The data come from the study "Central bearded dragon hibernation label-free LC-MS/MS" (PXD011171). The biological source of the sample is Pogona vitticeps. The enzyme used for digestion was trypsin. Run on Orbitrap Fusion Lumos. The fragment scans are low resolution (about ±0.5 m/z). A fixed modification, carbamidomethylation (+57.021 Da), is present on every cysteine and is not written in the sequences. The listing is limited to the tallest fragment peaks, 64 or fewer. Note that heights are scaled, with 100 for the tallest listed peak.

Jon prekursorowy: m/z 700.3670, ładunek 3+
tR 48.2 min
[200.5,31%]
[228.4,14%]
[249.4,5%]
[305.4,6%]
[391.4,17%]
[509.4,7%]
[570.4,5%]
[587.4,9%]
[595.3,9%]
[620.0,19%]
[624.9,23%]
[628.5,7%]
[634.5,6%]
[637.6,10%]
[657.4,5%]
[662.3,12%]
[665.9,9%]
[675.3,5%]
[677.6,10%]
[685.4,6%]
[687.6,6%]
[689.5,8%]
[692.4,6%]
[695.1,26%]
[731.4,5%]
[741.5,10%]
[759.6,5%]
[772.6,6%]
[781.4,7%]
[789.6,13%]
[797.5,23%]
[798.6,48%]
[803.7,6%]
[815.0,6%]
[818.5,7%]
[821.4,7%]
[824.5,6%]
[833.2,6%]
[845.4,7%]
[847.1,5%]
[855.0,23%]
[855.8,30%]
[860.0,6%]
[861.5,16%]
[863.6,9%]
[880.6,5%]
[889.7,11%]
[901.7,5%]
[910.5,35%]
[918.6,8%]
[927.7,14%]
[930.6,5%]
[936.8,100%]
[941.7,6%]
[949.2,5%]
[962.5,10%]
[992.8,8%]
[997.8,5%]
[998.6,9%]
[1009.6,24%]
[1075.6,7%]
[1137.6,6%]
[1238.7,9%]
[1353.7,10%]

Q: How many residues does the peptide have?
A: 18 amino acid residues.

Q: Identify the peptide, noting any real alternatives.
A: NLYINKDTKVICQGFTGK (99%)

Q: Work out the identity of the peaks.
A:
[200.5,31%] ?
[228.4,14%] ?
[249.4,5%] ?
[305.4,6%] ?
[391.4,17%] b3 or b10-H2O 3+
[509.4,7%] y5
[570.4,5%] ?
[587.4,9%] ?
[595.3,9%] b10 2+
[620.0,19%] y11 2+
[624.9,23%] y16 3+
[628.5,7%] ?
[634.5,6%] ?
[637.6,10%] y6
[657.4,5%] ?
[662.3,12%] ?
[665.9,9%] ?
[675.3,5%] ?
[677.6,10%] y12 2+
[685.4,6%] ?
[687.6,6%] ?
[689.5,8%] ?
[692.4,6%] ?
[695.1,26%] ?
[731.4,5%] ?
[741.5,10%] y13 2+
[759.6,5%] ?
[772.6,6%] ?
[781.4,7%] ?
[789.6,13%] y14-H2O 2+
[797.5,23%] y7
[798.6,48%] y14 2+
[803.7,6%] ?
[815.0,6%] ?
[818.5,7%] ?
[821.4,7%] ?
[824.5,6%] b14 2+
[833.2,6%] ?
[845.4,7%] ?
[847.1,5%] ?
[855.0,23%] y15 2+
[855.8,30%] ?
[860.0,6%] ?
[861.5,16%] b7
[863.6,9%] ?
[880.6,5%] ?
[889.7,11%] ?
[901.7,5%] ?
[910.5,35%] y8
[918.6,8%] ?
[927.7,14%] y16-H2O 2+
[930.6,5%] ?
[936.8,100%] y16 2+
[941.7,6%] ?
[949.2,5%] ?
[962.5,10%] b8
[992.8,8%] ?
[997.8,5%] ?
[998.6,9%] ?
[1009.6,24%] y9
[1075.6,7%] ?
[1137.6,6%] y10
[1238.7,9%] y11
[1353.7,10%] y12